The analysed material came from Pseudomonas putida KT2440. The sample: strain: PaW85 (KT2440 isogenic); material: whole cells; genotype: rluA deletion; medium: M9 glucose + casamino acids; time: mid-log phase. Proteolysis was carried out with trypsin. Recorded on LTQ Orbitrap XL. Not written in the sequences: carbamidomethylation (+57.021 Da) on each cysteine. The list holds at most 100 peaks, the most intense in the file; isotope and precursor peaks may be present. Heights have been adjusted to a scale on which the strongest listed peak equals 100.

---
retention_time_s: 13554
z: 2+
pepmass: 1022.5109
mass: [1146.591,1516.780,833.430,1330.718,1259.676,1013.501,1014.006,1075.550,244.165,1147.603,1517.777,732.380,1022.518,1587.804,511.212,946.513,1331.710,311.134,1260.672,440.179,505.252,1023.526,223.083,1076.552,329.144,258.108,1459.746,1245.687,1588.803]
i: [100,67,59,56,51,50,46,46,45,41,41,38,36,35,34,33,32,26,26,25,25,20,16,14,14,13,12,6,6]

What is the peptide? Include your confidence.
QAQEAGEALAEITGAVAQMR
Est. probability: 0.99

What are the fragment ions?
y4 = 505.252; y7 = 732.380; y8 = 833.430; y9 = 946.513; y10 = 1075.550; y11 = 1146.591; y12 = 1259.676; y13 = 1330.718; y14 = 1459.746; y15 = 1516.780; y16 = 1587.804; b3-NH3 = 311.134; b4-NH3 = 440.179; b5-NH3 = 511.212; prec-H2O(2+) = 1013.501; int(QE) = 258.108; int(AQE) = 329.144; prec-H2O(2+) 13C = 1014.006; y10 13C = 1076.552; y11 13C = 1147.603; y12 13C = 1260.672; y13 13C = 1331.710; y15 13C = 1517.777; y16 13C = 1588.803

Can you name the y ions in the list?
y4, y7, y8, y9, y10, y11, y12, y13, y14, y15 and y16.

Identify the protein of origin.
Methyl-accepting chemotaxis transducer (PP_2310, Q88KI0), residues 409 to 428.

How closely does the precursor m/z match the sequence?
The calculated value is m/z 1022.5100, and the resulting error is +0.9 ppm.